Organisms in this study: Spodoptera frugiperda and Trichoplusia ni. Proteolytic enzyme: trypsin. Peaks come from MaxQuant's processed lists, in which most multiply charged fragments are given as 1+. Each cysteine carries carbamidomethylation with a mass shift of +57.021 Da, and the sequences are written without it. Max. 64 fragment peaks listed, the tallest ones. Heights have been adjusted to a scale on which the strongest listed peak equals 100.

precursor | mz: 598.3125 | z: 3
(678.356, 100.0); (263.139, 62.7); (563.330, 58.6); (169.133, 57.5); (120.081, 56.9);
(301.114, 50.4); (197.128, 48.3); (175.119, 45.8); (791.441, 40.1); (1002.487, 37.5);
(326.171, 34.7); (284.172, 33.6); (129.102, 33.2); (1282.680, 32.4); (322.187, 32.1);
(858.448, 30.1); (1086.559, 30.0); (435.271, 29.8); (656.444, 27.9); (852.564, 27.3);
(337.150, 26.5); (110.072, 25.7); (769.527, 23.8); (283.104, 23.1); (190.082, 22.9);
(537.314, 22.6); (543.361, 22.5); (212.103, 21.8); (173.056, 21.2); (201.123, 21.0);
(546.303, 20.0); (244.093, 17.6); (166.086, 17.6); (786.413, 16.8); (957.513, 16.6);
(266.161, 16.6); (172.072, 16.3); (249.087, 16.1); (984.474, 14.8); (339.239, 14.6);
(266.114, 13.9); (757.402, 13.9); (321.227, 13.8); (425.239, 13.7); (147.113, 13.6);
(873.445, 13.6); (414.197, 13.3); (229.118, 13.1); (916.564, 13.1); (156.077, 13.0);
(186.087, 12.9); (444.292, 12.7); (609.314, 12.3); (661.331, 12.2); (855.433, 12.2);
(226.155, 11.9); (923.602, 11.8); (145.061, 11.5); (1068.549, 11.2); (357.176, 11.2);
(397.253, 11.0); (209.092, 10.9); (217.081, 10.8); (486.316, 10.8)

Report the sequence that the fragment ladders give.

In neutral form, the 3+ precursor at m/z 598.3125 has a mass of 1791.916 Da.

Stepping through the y ions from the C-terminus, beginning from water plus a proton (19.018):
y1 175.119: +156.101 = R
y2 322.187: +147.068 = F
y3 435.271: +113.084 = L/I
y4 563.330: +128.059 = Q
y5 678.356: +115.026 = D
y6 791.441: +113.085 = L/I
From: last y ion; to: whole peptide (MH+); difference: 1001.48 = a gap that this step does not resolve

The b-ion series, read from the N-terminus, with a start of 1.007 (one proton):
b2 226.155: +225.148 = a gap, perhaps K + P
b3 339.239: +113.084 = L/I
b(n) 786.413: +447.174 = a gap that this step does not resolve
b(n) 873.445: +87.032 = S
b(n) 1002.487: +129.042 = E

Result: [225.148]L[447.174]SELDQLFR, incomplete where a mass is shown. I and L are not distinguished.

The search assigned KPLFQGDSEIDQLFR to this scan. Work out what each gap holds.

225.148 Da is KP, whose residues add up to 225.148.
447.174 Da is FQGD, whose residues add up to 447.175.
Calculated mass 1791.916 Da; observed 1791.916 Da.

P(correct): 0.99
Labelled peaks:
120.08,Imm-F
175.12,y1
226.16,b2
301.11,int QGD
321.23,b3-H2O
322.19,y2
339.24,b3
357.18,int IDQ
435.27,y3
546.30,y4-NH3
563.33,y4
661.33,y5-NH3
678.36,y5
786.41,b7
791.44,y6
855.43,b8-H2O
873.45,b8
984.47,b9-H2O
1002.49,b9